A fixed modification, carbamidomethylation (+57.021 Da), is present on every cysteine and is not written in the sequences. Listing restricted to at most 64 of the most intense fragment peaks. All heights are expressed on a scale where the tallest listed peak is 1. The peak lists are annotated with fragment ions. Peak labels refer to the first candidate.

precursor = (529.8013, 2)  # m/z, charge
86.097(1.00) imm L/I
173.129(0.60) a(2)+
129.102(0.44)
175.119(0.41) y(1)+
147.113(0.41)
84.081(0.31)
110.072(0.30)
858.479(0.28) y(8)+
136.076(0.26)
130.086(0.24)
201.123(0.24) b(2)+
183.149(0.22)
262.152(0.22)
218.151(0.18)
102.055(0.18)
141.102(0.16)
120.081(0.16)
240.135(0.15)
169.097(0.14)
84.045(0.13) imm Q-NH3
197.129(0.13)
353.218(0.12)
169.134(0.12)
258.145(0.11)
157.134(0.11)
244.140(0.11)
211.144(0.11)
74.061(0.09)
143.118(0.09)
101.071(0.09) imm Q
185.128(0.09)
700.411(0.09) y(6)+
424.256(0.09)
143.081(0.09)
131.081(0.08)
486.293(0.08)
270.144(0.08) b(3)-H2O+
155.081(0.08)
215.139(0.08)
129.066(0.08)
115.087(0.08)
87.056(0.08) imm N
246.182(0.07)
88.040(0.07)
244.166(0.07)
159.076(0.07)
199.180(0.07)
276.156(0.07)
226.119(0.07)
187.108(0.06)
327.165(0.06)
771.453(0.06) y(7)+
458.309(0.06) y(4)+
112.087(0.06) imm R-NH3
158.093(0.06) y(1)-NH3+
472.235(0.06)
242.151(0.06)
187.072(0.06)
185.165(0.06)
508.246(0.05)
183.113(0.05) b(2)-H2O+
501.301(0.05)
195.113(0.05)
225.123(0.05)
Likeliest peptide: SLSANQALVR (firm)
Calculated monoisotopic mass: 1057.5880 Da
Precursor mass error: +0.0 ppm
Intensity explained: 35%
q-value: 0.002
Protein: EGF-like domain-containing protein (CELE_R09H10.5, Q21884)
Location: 695-704
Organism: Caenorhabditis elegans
Cleavage: one end was not made by the enzyme

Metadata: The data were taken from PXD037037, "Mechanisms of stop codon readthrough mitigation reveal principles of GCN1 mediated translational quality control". Species listed for the study: Caenorhabditis elegans and Homo sapiens. The protein sample was treated with trypsin for digestion. Instrument and fragmentation method: Q Exactive HF, HCD.